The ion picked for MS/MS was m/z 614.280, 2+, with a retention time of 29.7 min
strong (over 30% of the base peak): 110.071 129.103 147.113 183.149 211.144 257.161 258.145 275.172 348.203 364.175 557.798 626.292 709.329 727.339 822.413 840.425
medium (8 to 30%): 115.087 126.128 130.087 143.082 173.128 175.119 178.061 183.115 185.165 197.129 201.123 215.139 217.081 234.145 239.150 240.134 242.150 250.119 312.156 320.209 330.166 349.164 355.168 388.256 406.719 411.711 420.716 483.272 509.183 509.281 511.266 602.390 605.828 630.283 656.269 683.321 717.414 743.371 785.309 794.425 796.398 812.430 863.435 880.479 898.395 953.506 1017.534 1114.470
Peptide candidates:
#1 LSELEFC(cam)N(deam)SK	highly likely, 90%
PTMs: carbamidomethylation on C7 and deamidation on N8
Formula: C52H82N12O20S
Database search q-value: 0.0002
Source protein: Periplakin (PPL, F1N2K8)
Location: 1656-1665
Organism: Bos taurus
Precursor neutral mass: 1226.545 Da
Order not shown by the fragments: F6-N8
What each peak is:
129.103  y1-H2O
130.087  y1-NH3
147.113  y1
173.128  a2
183.115  b2-H2O
201.123  b2
234.145  y2
312.156  b3-H2O
330.166  b3
656.269  y5
785.309  y6
898.395  y7
1114.470  y9

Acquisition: The origin of the sample is Bos taurus. Sample conditions: strain: Holstein; material: rumen epithelium. Digestion of the proteins employed trypsin. Which instrument and fragmentation? Q Exactive HF and HCD.